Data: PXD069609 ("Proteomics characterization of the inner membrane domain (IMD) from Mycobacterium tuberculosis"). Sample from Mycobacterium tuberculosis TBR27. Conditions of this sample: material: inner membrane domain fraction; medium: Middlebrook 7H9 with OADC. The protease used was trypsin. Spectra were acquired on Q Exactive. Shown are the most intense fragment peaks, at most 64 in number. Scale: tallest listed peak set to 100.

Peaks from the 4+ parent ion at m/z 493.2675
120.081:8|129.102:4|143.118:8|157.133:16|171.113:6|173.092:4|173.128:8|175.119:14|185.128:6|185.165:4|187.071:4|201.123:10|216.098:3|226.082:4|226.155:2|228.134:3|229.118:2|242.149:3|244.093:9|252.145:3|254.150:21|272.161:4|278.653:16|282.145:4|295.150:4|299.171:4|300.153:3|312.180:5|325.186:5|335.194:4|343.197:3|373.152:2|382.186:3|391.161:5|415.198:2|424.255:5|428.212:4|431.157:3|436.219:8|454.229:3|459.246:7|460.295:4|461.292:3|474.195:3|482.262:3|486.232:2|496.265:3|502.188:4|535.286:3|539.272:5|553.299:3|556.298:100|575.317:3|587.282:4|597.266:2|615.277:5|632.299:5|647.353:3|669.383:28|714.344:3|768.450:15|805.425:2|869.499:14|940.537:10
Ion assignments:
y1+ +R 175.119
y2+ +H 312.180
y3+ +F 459.246
y4+ +P 556.298
y4++ 278.653
y5+ +I 669.383
y5++ 335.194
y6+ +V 768.450
y7+ +T 869.499
y8+ +A 940.537
b2+ +AL 185.128
b3+ +N 299.171
b4+ +E 428.212
b6+ +FG 632.299
y2-NH3+ 295.150
y4-NH3+ 539.272
b3-NH3+ 282.145
b6-NH3+ 615.277
b7-NH3+ 714.344
a2+ 157.133
GL-CO internal 143.118
GL internal 171.113
AT internal 173.092
TV-CO internal 173.128
EG internal 187.071
TV internal 201.123
NE-CO internal 216.098
NE-H2O internal 226.082
LN internal 228.134
VE internal 229.118
GLA internal 242.149
NE internal 244.093
ATV-H2O internal 254.150
ATV internal 272.161
EGL internal 300.153
GLAT internal 343.197
NEF-H2O internal 373.152
PFH internal 382.186
NEF internal 391.161
imm. F 120.081
Match: ALNEFGVEGLATVIPFHR, probability 99%
PTMs: none
Monoisotopic mass: 1969.0421 Da
Precursor error: -0.6 ppm
Cleavages seen: 12 of 17
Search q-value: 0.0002
Source protein: Biotin-dependent acyl-coenzyme A carboxylase alpha3 subunit (accA3, P96890)
Residues: 415-432
Protein's organism: Mycobacterium tuberculosis
Observed mass: 1969.041 Da
Order taken from the database: A1-L2, F5-G6, V7-L10